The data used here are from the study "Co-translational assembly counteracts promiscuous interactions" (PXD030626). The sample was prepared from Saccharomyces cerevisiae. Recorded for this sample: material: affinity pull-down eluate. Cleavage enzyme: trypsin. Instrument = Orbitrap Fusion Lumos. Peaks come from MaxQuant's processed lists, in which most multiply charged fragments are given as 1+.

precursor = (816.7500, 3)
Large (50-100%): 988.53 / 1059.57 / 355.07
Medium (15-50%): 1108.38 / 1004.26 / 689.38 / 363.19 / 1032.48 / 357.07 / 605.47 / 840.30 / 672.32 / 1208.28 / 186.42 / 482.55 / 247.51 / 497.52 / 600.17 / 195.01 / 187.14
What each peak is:
* 363.19 = y3
* 689.38 = y6
* 988.53 = y9
* 1032.48 = b10
* 1059.57 = y10
Leading candidate: IDM(ox)GDGTNLVMILAGELLNVSEK - 50%; IDMGDGTNLVM(ox)ILAGELLNVSEK - 10%; other - 40%
Too few site-determining ions to place the modification firmly.